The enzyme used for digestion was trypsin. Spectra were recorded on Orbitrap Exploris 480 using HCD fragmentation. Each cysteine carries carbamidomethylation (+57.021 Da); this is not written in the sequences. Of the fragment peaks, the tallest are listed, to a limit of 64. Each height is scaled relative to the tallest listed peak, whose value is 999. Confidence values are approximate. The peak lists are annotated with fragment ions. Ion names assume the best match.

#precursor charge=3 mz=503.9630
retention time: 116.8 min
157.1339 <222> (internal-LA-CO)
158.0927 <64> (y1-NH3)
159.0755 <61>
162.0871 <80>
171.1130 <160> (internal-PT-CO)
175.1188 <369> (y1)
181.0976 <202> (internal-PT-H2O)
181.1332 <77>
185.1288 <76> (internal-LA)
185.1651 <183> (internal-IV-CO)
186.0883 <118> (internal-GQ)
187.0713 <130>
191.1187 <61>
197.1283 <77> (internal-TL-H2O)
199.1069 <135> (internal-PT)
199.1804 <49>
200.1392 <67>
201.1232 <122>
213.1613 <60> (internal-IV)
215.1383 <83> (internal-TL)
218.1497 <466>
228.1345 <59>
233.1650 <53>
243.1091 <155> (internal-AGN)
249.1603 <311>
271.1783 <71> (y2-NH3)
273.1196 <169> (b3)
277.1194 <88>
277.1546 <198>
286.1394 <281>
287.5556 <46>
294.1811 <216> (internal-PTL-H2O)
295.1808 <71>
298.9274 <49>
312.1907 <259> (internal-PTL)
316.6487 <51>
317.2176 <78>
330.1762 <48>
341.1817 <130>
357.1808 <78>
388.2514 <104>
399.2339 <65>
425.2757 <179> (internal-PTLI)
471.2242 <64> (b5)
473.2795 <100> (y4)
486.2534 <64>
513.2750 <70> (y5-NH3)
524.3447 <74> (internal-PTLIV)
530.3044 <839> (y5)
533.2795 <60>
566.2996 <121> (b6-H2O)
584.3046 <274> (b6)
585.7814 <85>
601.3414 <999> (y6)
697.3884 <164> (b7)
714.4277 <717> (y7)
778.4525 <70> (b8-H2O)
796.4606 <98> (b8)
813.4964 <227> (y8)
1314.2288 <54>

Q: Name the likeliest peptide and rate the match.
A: SGQPTLIVLAGNALR [99%]

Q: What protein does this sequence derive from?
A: Thiamine pyrophosphate(TPP)-requiring enzyme (Rmet_3896, Q1LGG2), residues 196 to 210.

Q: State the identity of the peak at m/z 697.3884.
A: The ion b7 gives the peak at m/z 697.3884; it corresponds to the first 7 residues (SGQPTLI), charge 1+.

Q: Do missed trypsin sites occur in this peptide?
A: No site was missed.

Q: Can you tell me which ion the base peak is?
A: That peak, m/z 601.3414, is y6: the last 6 residues (AGNALR), charge 1+.